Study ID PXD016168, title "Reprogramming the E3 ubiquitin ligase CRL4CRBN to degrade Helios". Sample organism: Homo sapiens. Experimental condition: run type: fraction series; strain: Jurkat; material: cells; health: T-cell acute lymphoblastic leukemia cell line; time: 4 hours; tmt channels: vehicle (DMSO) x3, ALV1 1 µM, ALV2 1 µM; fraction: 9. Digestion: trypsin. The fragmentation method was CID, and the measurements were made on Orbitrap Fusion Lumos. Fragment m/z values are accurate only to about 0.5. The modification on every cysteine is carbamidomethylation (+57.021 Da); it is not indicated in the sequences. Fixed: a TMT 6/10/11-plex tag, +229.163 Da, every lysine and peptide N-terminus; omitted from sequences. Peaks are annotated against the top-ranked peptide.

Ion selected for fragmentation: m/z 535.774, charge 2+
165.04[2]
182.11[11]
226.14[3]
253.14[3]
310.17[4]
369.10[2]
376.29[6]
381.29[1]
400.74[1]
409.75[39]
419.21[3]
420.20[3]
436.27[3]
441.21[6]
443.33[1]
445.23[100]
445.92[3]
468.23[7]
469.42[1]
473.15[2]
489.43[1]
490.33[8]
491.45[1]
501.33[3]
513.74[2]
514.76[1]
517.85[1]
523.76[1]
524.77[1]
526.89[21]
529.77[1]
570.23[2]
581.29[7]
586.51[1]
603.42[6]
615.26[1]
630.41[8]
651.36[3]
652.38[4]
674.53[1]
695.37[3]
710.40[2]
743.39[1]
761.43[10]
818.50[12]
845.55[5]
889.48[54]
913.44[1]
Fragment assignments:
mz,ion
182.11,y1
253.14,y2
310.17,y3
441.21,y4
570.23,y5
501.33,b3
630.41,b4
761.43,b5
818.50,b6
889.48,b7
526.89,precursor-H2O²⁺
Matches:
  SIAEMGAY (high, 99%)
PTMs: only the fixed ones
Formula: C44[13C]4H76N9[15N]O15S
Calculated monoisotopic mass: 1069.5317 Da
Cleavages seen: 5 of 7
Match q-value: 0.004
Source protein: Eukaryotic translation initiation factor 2 subunit 1 (EIF2S1, P05198)
Position in protein: 26-33
Cleavage: one end was not made by the enzyme